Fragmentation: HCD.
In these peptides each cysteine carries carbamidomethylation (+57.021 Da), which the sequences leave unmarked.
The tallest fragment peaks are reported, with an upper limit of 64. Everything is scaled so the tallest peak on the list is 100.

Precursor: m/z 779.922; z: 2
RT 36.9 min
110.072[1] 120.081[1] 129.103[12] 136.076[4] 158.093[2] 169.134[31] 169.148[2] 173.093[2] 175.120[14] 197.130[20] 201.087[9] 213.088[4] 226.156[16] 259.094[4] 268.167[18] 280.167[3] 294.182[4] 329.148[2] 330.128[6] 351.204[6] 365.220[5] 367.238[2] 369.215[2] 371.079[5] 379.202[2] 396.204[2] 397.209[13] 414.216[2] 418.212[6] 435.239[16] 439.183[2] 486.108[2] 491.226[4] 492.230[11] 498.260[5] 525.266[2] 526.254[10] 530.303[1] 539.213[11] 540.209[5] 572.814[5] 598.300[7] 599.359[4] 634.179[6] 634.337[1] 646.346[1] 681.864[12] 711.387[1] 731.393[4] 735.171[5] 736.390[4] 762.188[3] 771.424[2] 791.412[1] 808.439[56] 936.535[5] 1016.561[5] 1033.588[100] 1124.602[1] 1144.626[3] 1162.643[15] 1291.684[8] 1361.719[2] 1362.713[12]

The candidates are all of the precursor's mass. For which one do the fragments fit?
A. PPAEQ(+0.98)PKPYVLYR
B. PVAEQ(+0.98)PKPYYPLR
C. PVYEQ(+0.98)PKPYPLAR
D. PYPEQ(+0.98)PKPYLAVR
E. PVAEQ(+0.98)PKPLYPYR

Answer: E
Ion matches (b and y): 2 for A, 15 for B, 5 for C, 2 for D and 18 for E.

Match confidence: very strong
Fragment annotation: 1033.59 = y8, 808.44 = y6, 169.13 = a2, 197.13 = b2, 268.17 = b3, 226.16 = int. PK, 435.24 = y3, 1162.64 = y9, 175.12 = y1, 397.21 = b4, 681.86 = y11 2+, 1362.71 = y11, 526.25 = b5, 201.09 = int. AE, 1291.68 = y10, 598.30 = y4, 418.21 = y3-NH3, 1016.56 = y8-NH3, 936.54 = y7, 498.26 = a5, 731.39 = y12 2+, 599.36 = int. PKPLY, 259.09 = int. EQ(+0.98), 136.08 = immonium Y, 379.20 = b4-H2O, 173.09 = int. AE-CO, 369.22 = a4, 158.09 = y1-NH3, 1124.60 = b10, 711.39 = y5, 646.35 = y10 2+, 791.41 = y6-NH3